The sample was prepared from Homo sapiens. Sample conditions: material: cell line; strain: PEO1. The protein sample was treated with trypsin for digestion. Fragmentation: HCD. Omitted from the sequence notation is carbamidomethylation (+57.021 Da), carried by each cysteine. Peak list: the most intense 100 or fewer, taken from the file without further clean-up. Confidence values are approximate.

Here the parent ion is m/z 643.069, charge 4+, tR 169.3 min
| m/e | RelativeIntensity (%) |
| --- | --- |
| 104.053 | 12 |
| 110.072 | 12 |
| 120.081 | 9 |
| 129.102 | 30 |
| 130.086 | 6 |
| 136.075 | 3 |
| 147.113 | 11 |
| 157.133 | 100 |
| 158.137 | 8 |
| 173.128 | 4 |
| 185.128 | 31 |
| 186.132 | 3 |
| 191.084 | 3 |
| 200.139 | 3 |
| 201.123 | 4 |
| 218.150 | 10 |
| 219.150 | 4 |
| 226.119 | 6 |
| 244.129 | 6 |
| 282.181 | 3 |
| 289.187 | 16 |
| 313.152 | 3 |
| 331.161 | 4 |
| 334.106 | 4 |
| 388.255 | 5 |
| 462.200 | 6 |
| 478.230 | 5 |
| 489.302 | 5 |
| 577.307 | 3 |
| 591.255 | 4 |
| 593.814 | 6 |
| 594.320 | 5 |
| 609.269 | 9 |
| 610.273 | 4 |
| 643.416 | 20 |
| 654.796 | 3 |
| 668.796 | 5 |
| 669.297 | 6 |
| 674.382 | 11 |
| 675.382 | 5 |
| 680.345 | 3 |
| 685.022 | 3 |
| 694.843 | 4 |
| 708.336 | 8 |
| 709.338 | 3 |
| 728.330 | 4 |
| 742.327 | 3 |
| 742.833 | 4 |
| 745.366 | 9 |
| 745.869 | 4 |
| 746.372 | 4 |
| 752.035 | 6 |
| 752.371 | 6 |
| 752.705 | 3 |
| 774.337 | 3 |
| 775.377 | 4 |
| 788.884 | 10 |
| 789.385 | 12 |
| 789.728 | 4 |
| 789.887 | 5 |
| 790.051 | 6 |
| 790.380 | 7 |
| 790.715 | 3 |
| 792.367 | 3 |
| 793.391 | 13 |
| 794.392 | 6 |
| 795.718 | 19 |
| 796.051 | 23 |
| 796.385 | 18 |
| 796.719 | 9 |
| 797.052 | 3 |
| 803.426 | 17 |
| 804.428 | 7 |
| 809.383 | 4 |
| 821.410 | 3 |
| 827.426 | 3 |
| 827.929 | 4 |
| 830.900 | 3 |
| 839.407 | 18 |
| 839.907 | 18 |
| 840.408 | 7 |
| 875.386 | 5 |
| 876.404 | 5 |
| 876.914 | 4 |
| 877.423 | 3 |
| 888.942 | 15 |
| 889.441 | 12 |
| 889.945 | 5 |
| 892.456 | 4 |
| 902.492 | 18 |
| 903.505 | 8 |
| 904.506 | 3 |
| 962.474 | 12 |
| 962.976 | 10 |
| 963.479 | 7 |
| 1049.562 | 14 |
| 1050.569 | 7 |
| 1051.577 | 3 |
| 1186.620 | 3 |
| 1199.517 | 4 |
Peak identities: 147.113 y1 +K; 218.150 y2 +A; 289.187 y3 +A; 388.255 y4 +V; 489.302 y5 +T; 674.382 y7 +GQ; 803.426 y8 +E; 902.492 y9 +V; 1049.562 y10 +F; 1186.620 y11 +H; 593.814 y11++; 694.843 y13++ +SD; 745.366 y14++ +T; 788.884 y15++ +S; 839.407 y16++ +T; 888.942 y17++ +V; 962.474 y18++ +F; 752.035 y21+++ +SDK; 795.718 y22+++ +M; 185.128 b2 +AI; 793.391 b7; 892.456 b8 +V; 129.102 y1-H2O; 130.086 y1-NH3; 200.139 y2-H2O; 201.123 y2-NH3; 775.377 b7-H2O; 157.133 a2; 244.129 int(DK); 313.152 int(SDK-H2O); 331.161 int(SDK); 334.106 int(MSD); 462.200 int(MSDK); 478.230 int(SDKF); 104.053 imm M; 110.072 imm H; 120.081 imm F; 158.137 a2 13C; 186.132 b2 13C; 594.320 y11++ 13C; 675.382 y7 13C; 745.869 y14++ 13C; 746.372 y14++ 13C2; 752.371 y21+++ 13C; 752.705 y21+++ 13C2; 789.385 y15++ 13C; 789.887 y15++ 13C2; 794.392 b7 13C; 796.051 y22+++ 13C; 796.385 y22+++ 13C2; 796.719 y22+++ 13C3; 804.428 y8 13C; 839.907 y16++ 13C; 840.408 y16++ 13C2; 889.441 y17++ 13C; 889.945 y17++ 13C2; 962.976 y18++ 13C; 963.479 y18++ 13C2; 1050.569 y10 13C; 1051.577 y10 13C2
Call: AIMSDKFVTSTSDHFVEGQTVAAK 0.99
Modified residues: none; Formula: C112H177N29O38S; Calculated monoisotopic mass: 2568.2530 Da; Explained intensity: 78%; Cleavages seen: 18 of 23; Organism: Homo sapiens